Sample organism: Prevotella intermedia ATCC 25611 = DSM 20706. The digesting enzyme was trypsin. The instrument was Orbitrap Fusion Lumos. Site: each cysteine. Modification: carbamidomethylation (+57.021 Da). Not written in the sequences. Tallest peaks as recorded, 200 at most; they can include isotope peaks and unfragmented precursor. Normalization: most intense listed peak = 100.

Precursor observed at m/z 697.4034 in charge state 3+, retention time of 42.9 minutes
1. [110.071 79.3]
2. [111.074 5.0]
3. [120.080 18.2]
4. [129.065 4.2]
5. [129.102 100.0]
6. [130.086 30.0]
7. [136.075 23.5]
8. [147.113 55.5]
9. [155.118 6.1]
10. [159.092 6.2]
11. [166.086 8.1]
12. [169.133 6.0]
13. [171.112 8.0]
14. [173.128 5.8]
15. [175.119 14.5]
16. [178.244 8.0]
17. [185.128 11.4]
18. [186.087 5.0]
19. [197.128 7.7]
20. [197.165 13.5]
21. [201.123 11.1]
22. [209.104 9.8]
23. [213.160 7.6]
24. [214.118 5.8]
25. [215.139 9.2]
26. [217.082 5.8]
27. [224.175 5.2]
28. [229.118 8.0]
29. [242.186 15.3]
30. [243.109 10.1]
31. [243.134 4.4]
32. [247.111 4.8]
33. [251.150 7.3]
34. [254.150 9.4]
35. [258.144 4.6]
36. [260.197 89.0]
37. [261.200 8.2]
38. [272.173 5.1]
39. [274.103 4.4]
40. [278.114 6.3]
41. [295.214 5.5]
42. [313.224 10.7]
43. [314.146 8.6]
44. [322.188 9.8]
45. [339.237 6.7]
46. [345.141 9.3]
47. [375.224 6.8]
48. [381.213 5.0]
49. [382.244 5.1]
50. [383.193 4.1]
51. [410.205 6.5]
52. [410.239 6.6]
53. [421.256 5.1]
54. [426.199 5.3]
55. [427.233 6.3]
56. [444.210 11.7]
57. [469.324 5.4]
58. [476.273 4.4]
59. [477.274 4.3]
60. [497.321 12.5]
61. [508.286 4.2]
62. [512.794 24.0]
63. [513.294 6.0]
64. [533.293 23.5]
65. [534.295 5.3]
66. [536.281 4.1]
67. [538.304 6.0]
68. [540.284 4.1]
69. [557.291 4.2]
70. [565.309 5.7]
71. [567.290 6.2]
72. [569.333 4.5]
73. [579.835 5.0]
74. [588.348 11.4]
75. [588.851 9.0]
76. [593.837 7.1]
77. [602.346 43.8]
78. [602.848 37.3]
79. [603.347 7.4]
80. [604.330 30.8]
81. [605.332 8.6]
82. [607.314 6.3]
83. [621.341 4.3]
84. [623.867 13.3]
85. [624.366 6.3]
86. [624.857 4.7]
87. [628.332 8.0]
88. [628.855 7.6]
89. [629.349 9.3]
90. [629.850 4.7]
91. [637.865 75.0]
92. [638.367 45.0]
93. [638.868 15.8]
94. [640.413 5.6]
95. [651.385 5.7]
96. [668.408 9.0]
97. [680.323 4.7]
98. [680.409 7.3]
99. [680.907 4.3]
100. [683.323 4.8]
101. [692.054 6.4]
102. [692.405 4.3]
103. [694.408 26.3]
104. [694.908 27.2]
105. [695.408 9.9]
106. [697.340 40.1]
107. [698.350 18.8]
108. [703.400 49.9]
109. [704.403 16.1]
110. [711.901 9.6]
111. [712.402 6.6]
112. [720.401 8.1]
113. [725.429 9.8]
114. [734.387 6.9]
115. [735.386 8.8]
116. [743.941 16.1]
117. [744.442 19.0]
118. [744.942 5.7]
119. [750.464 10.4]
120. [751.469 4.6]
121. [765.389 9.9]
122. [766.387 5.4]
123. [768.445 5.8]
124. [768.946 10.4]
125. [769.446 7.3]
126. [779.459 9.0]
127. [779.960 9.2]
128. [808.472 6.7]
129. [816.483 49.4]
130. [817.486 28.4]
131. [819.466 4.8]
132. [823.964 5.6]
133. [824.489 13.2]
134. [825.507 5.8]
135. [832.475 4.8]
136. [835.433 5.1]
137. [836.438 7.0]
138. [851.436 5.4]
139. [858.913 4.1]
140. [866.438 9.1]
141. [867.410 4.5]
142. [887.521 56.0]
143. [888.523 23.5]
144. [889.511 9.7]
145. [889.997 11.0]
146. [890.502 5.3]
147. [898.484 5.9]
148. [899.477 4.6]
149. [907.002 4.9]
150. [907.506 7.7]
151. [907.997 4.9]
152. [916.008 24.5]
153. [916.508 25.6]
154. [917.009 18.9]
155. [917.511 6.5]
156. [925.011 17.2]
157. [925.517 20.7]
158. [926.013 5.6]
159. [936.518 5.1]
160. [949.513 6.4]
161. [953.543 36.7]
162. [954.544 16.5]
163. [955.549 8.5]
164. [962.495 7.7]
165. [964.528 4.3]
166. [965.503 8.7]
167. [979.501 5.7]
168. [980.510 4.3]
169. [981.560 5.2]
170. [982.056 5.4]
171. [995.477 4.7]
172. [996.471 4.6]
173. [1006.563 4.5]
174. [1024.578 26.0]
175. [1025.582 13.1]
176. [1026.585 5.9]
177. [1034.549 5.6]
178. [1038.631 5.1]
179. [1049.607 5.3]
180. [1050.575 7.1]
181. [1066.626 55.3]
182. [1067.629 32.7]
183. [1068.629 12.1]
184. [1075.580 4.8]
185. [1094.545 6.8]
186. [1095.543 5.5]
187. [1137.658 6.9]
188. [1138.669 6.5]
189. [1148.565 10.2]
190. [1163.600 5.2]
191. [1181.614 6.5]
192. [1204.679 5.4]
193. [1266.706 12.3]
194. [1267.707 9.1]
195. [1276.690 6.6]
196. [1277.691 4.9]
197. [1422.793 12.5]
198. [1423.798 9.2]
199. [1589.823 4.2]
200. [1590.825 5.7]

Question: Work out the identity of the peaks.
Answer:
147.113 y1 +K
260.197 y2 +I
375.224 y3 +D
476.273 y4 +T
533.293 y5 +G
604.330 y6 +A
703.400 y7 +V
816.483 y8 +I
887.521 y9 +A
1024.578 y10 +H
512.794 y10²⁺
1137.658 y11 +L
569.333 y11²⁺
1266.706 y12 +E
1422.793 y14 +GV
711.901 y14²⁺
768.445 y15²⁺ +L
832.475 y16²⁺ +Q
925.011 y18²⁺ +AN
981.560 y19²⁺ +L
242.186 b2 +KL
313.224 b3 +A
668.408 b6 +NQL
725.429 b7 +G
953.543 b9 +VE
1066.626 b10 +L
602.346 b11²⁺ +H
637.865 b12²⁺ +A
694.408 b13²⁺ +I
743.941 b14²⁺ +V
779.459 b15²⁺ +A
916.008 b18²⁺ +GTD
129.102 y1-H2O
130.086 y1-NH3
258.144 y5-H2O²⁺
1006.563 y10-H2O
624.857 y12-H2O²⁺
823.964 y16-NH3²⁺
224.175 b2-H2O
295.214 b3-H2O
410.239 b4-NH3
538.304 b5-NH3
651.385 b6-NH3
936.518 b9-NH3
1049.607 b10-NH3
593.837 b11-NH3²⁺
628.855 b12-H2O²⁺
629.349 b12-NH3²⁺
907.002 b18-H2O²⁺
640.413 a6
1038.631 a10
129.065 int. AG
171.112 int. LG
185.128 int. LA
186.087 int. AN
201.123 int. VE-CO
209.104 int. HA
213.160 int. IV
215.139 int. EL-CO
217.082 int. TD
229.118 int. VE
243.109 int. NQ
243.134 int. EL
251.150 int. LH
274.103 int. GTD
314.146 int. ANQ
322.188 int. LHA
345.141 int. AGTD
421.256 int. HAIV
427.233 int. LANQ
110.071 immonium H
111.074 immonium H isotope
261.200 y2 isotope
513.294 y10²⁺ isotope
534.295 y5 isotope
602.848 b11²⁺ isotope
603.347 b11²⁺ 2nd isotope
605.332 y6 isotope
629.850 b12-NH3²⁺ isotope
638.367 b12²⁺ isotope
638.868 b12²⁺ 2nd isotope
694.908 b13²⁺ isotope
695.408 b13²⁺ 2nd isotope
704.403 y7 isotope
712.402 y14²⁺ isotope
744.442 b14²⁺ isotope
744.942 b14²⁺ 2nd isotope
768.946 y15²⁺ isotope
769.446 y15²⁺ 2nd isotope
779.960 b15²⁺ isotope
817.486 y8 isotope
888.523 y9 isotope
907.506 b18-H2O²⁺ isotope
916.508 b18²⁺ isotope
917.009 b18²⁺ 2nd isotope
917.511 b18²⁺ 3rd isotope
925.517 y18²⁺ isotope
926.013 y18²⁺ 2nd isotope
954.544 b9 isotope
955.549 b9 2nd isotope
982.056 y19²⁺ isotope
1025.582 y10 isotope
1026.585 y10 2nd isotope
1067.629 b10 isotope
1068.629 b10 2nd isotope
1138.669 y11 isotope
1267.707 y12 isotope
1423.798 y14 isotope

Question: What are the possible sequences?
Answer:
- KLANQLGVELHAIVAGTDIK	confident

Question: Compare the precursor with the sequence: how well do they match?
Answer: Calculated m/z: 697.4038; error: -0.6 ppm.

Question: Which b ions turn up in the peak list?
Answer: b2, b3, b6, b7, b9, b10, b11, b12, b13, b14, b15 and b18.